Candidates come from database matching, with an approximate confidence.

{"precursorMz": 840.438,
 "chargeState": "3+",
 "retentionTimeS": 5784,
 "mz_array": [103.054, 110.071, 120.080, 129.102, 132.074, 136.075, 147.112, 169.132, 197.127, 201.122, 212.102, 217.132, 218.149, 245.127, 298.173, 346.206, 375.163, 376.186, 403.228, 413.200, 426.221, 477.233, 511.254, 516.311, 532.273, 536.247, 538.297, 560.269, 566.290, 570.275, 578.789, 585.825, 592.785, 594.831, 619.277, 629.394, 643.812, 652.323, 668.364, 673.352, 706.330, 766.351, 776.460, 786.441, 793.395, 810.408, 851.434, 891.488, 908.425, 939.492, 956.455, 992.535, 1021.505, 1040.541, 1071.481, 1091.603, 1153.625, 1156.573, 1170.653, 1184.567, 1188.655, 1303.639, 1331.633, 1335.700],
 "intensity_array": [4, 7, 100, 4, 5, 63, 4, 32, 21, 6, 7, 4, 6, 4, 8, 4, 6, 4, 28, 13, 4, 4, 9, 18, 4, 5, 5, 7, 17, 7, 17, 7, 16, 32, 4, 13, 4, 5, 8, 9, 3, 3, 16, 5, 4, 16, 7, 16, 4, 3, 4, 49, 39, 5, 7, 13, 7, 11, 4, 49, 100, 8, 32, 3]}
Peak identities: 147.112 = y1 +K | 218.149 = y2 +A | 346.206 = y3 +Q | 403.228 = y4 +G | 516.311 = y5 +I | 629.394 = y6 +L | 776.460 = y7 +F | 891.488 = y8 +D | 992.535 = y9 +T | 1091.603 = y10 +V | 1188.655 = y11 +P | 594.831 = y11^2+ | 668.364 = y12^2+ +F | 566.290 = b5 | 810.408 = b7 +PF | 1021.505 = b9 +PN | 511.254 = b9^2+ | 1184.567 = b10 +Y | 592.785 = b10^2+ | 1331.633 = b11 +F | 129.102 = y1-18 | 1170.653 = y11-18 | 585.825 = y11-18^2+ | 706.330 = b12-17^2+ | 201.122 = a2 | 538.297 = a5 | 1156.573 = a10 | 1303.639 = a11 | 169.132 = internal-PV-28 | 197.127 = internal-PV | 212.102 = internal-PN | 217.132 = internal-PF-28 | 245.127 = internal-PF | 298.173 = internal-PVT | 375.163 = internal-PNY | 376.186 = internal-DFL | 413.200 = internal-PVTD | 477.233 = internal-TDFL | 560.269 = internal-PVTDF | 673.352 = internal-PVTDFL | 766.351 = internal-PFPNYF | 110.071 = immonium H | 120.080 = immonium F | 136.075 = immonium Y
Proposed peptide: IDTVHPFPNYFPVTDFLIGQAK - 99%
Modifications: none
Formula: C121H175N27O32
Calculated mass: 2518.2896 Da
Bonds covered: 15 of 21
Species: Marchantia polymorpha
Neutral mass: 2518.292 Da
Order not shown by the fragments: I1-H5, P6-F7, P8-N9

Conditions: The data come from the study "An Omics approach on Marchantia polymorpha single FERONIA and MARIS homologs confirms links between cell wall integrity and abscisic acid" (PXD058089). Material from Marchantia polymorpha was analysed. The proteins were cleaved with trypsin. Fragmentation: HCD; instrument: Q Exactive Plus.